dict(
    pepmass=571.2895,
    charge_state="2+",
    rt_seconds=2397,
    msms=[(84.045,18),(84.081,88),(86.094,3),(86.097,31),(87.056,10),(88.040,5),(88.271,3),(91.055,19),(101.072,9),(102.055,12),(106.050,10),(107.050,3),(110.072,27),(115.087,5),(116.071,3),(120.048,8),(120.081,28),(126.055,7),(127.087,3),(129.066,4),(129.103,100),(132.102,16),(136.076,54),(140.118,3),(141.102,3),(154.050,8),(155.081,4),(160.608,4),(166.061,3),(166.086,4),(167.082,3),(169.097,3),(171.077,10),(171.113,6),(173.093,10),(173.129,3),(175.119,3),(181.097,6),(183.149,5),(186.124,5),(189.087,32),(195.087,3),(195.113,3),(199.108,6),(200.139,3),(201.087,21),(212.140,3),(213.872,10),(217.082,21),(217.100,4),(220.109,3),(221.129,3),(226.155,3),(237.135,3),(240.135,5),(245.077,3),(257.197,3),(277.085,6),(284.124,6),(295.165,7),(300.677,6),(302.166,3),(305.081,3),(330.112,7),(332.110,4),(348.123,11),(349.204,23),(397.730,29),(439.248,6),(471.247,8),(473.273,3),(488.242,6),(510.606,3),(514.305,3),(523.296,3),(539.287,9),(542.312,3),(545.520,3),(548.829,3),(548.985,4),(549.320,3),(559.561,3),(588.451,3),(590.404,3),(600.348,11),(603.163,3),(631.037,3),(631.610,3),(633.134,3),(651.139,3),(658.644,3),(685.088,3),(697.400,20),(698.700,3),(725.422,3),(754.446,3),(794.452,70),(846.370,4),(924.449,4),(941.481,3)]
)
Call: AEM(+15.99)PPPQSRL, probability 0.99
Mods: oxidation on M3; Elemental formula: C48H80N14O16S; Theoretical neutral mass: 1140.5597 Da; Precursor error: +4.1 ppm; Explained intensity: 33%; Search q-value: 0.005; Protein match: Probable helicase with zinc finger domain (HELZ, P42694); Residues: 1595-1604; Measured neutral mass: 1140.564 Da; Order not shown by the fragments: A1-E2, P6-R9
Annotation: {"84.045": "immonium E-H2O", "86.097": "immonium L/I", "101.072": "immonium Q", "102.055": "immonium E", "132.102": "y1", "173.093": "a2", "201.087": "b2", "284.124": "b3-CH4SO", "300.677": "y5^2", "330.112": "b3-H2O", "348.123": "b3", "349.204": "y6^2", "397.730": "y7^2", "439.248": "y8-CH4SO^2", "471.247": "y8^2", "539.287": "p-CH4SO^2", "600.348": "y5", "697.400": "y6", "794.452": "y7", "941.481": "y8"}

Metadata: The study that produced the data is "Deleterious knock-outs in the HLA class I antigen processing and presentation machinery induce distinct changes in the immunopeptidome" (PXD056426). Organism of origin: Homo sapiens. Conditions of this sample: strain: HAP1; material: cultured cells; extract: HLA class I immunopeptides (W6/32 immunoprecipitation). The peptides under study were measured in the absence of a protease digestion step. Measured on Q Exactive HF (HCD).